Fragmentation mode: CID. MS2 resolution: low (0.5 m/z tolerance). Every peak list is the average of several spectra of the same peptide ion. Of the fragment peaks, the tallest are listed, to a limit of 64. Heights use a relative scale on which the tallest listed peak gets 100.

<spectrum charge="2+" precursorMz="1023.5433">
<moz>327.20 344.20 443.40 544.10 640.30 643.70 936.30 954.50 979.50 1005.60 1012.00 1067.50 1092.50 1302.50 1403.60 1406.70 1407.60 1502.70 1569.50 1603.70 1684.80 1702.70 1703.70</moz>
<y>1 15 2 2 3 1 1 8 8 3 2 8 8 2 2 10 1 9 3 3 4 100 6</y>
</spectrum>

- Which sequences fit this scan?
  LEAYYPLELPLTVTVPNN (99%)

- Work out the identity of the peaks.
  y3 344.20
y5 544.10
b5 640.30
y9 954.50
b8 979.50
y10 1067.50
b9 1092.50
b11 1302.50
b12 1403.60
y13 1406.70
y13 iso1 1407.60
b13 1502.70
b14 1603.70
b15-H2O 1684.80
b15 1702.70
b15 iso1 1703.70

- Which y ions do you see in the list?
  y3, y5, y9, y10 and y13.

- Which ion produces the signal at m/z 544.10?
  The peak at m/z 544.10 is y5: the last 5 residues (TVPNN), charge 1+.